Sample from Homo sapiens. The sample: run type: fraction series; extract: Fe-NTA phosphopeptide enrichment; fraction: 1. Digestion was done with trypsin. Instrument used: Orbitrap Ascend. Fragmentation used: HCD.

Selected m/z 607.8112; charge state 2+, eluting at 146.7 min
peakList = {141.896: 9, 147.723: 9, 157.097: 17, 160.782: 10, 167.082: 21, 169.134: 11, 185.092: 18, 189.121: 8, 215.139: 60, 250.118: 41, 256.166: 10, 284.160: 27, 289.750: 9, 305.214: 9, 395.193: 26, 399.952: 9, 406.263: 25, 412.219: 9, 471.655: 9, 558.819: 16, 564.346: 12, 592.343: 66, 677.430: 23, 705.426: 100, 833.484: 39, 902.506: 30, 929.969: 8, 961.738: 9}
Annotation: {"215.139": "y2 +PV", "406.263": "b1 +[TMTpro]-T", "592.343": "b2 +W", "705.426": "b3 +L", "833.484": "b4 +Q", "284.160": "y3-H3PO4", "412.219": "y4-H3PO4", "902.506": "b5-H3PO4", "564.346": "a2", "677.430": "a3", "558.819": "p-H3PO4++", "305.214": "whole tag"}
Best hit: [TMTpro]-TWLQS[Phospho]PV
Confidence: very strong
Elemental formula: C47[13C]7H85N10[15N]2O17P; Calculated mass: 1213.6069 Da; Error: +0.8 ppm; Share of listed intensity explained: 65%; Backbone bonds with an ion: 5 of 6; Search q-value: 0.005; Taxon: Homo sapiens; Order taken from the database: P6-V7